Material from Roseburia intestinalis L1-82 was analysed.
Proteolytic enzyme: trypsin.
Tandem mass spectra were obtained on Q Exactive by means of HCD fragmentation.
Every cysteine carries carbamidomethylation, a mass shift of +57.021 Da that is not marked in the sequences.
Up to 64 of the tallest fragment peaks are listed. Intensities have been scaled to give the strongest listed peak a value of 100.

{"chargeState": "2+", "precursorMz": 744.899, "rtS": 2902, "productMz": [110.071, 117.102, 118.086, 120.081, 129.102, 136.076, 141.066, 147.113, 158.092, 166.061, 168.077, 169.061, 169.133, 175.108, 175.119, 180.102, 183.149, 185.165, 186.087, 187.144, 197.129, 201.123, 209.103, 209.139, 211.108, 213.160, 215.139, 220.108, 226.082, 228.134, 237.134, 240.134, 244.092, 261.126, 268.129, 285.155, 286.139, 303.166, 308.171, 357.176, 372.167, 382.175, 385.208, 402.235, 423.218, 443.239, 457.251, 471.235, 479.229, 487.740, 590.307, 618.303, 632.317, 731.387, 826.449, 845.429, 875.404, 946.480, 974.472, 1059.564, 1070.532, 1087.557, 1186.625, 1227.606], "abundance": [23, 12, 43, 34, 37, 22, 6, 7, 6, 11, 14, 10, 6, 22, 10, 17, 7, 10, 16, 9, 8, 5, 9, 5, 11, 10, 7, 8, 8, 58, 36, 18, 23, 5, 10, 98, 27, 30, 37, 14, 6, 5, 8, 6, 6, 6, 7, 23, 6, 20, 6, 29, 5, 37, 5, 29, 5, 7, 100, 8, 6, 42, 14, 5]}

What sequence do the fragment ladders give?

Precursor at m/z 744.899 and 2+, hence neutral mass 1487.783 Da.

We read the y series from the C-terminus, starting from water plus a proton (19.018):
y1 118.086: +99.068 = V
y2 175.108: +57.022 = G
y3 303.166: +128.058 = Q
y4 402.235: +99.069 = V
How far from the last y ion to MH+? 1086.56 = a stretch of undetermined residues

The b series goes from the N-terminus, and its starting value is a proton (1.007):
b2 237.134: +236.127 = a gap (could be H + V, in either order)
b3 308.171: +71.037 = A
b4 471.235: +163.064 = Y
b5 618.303: +147.068 = F
b6 731.387: +113.084 = L/I
b7 845.429: +114.042 = N
b8 974.472: +129.043 = E
b9 1087.557: +113.085 = L/I
b10 1186.625: +99.068 = V
Delta mass, final b ion to full peptide (MH+ minus water): 284.16 = a gap (could be Q + R, in either order)

These steps get as far as [gap 236.127]AYFLNELVQGV, leaving the gaps open. I and L are not distinguished.

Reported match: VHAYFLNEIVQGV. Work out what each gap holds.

- VH: calculated 236.127, observed 236.127
Whole peptide: calculated 1487.777 Da, measured 1487.783.

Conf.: firm, 99%
Peak annotations: immonium H 110.07; y1 118.09; immonium F 120.08; immonium Y 136.08; internal-QG-CO 158.09; y2 175.11; internal-IV-CO 185.17; internal-QG 186.09; internal-HA 209.10; a2 209.14; internal-IV 213.16; internal-NE-H2O 226.08; internal-LN 228.13; b2 237.13; internal-NE 244.09; y3-H2O 285.16; y3-NH3 286.14; y3 303.17; b3 308.17; internal-LNE 357.18; internal-HAY 372.17; internal-AYF 382.18; y4-NH3 385.21; y4 402.24; b7^2 423.22; a4 443.24; b4 471.24; b8-NH3^2 479.23; b8^2 487.74; a5 590.31; b5 618.30; b6 731.39; b7 845.43; a8 946.48; b8 974.47; a9 1059.56; b9-NH3 1070.53; b9 1087.56; b10 1186.63